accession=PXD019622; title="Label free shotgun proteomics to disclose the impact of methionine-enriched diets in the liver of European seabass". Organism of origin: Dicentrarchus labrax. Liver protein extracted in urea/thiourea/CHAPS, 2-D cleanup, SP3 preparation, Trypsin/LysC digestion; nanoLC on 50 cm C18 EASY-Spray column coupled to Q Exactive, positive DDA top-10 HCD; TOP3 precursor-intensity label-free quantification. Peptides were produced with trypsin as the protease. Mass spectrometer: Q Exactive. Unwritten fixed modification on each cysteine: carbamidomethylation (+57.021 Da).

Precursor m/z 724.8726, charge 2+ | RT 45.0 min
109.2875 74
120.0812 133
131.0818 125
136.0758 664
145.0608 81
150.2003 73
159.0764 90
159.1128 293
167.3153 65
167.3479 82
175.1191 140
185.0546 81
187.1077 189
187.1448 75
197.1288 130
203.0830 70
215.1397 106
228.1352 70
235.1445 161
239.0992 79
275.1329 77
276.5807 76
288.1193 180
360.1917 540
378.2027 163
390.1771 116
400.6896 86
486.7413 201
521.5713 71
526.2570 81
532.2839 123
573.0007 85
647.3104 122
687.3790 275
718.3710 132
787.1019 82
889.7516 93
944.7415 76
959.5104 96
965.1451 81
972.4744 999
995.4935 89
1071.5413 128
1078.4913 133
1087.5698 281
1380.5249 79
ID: LTYVPLDDNKDR
Conf.: 99%
Mods: none | Monoisotopic mass: 1447.7307 Da | From protein: 6-phosphofructo-2-kinase domain-containing protein (LOC127377953, A0A8C4HCW4) | Residues: 205-216 | Observed mass: 1447.731 Da
Explained peaks:
109.2875 74 unknown
120.0812 133 unknown
131.0818 125 unknown
136.0758 664 Y immonium
145.0608 81 unknown
150.2003 73 unknown
159.0764 90 unknown
159.1128 293 unknown
167.3153 65 unknown
167.3479 82 unknown
175.1191 140 y1
185.0546 81 unknown
187.1077 189 unknown
187.1448 75 a2
197.1288 130 b2-H2O
203.0830 70 unknown
215.1397 106 b2
228.1352 70 unknown
235.1445 161 unknown
239.0992 79 unknown
275.1329 77 unknown
276.5807 76 unknown
288.1193 180 unknown
360.1917 540 b3-H2O
378.2027 163 b3
390.1771 116 unknown
400.6896 86 unknown
486.7413 201 y8^2
521.5713 71 unknown
526.2570 81 unknown
532.2839 123 y4
573.0007 85 unknown
647.3104 122 y5
687.3790 275 unknown
718.3710 132 unknown
787.1019 82 unknown
889.7516 93 unknown
944.7415 76 unknown
959.5104 96 unknown
965.1451 81 unknown
972.4744 999 y8
995.4935 89 unknown
1071.5413 128 y9
1078.4913 133 unknown
1087.5698 281 unknown
1380.5249 79 unknown